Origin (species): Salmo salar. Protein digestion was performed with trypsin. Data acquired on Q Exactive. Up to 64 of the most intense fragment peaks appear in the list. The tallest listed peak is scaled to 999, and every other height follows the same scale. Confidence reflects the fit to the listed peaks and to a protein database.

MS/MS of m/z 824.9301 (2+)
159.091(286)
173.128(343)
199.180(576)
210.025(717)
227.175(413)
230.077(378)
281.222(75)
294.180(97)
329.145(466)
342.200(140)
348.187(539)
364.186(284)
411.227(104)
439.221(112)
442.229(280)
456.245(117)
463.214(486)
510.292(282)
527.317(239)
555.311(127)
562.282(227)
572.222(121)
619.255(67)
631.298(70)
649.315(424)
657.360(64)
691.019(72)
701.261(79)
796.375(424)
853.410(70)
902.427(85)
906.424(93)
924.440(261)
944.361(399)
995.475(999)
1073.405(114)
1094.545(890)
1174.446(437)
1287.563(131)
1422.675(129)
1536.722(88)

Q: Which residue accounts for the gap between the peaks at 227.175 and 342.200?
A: Gap: 115.025 | Match: aspartate (D) | Residue mass: 115.027

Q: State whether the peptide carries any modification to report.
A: Modifications to report: none.

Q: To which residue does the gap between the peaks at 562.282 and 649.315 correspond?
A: Subtraction gives 87.033, which matches the residue mass of serine (S) (87.032).

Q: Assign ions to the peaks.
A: 348.187 [y4], 463.214 [y5], 562.282 [y6], 649.315 [y7], 796.375 [y8], 924.440 [y9], 995.475 [y10], 1094.545 [y11], 1422.675 [y14], 227.175 [b2], 342.200 [b3], 456.245 [b4], 555.311 [b5], 631.298 [y7-H2O], 906.424 [y9-H2O], 439.221 [b4-NH3], 199.180 [a2], 527.317 [a5], 230.077 [int DN], 329.145 [int DNV], 442.229 [int LDNV]

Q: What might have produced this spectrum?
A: LLDNVVAQFSVDGSGK
Conf.: almost certain, 99%

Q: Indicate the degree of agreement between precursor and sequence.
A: The error is -0.7 ppm relative to the theoretical m/z of 824.9307.

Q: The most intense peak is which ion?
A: For m/z 995.475, the assignment is y10: the last 10 residues (AQFSVDGSGK), charge 1+.

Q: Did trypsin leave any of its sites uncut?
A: None were missed.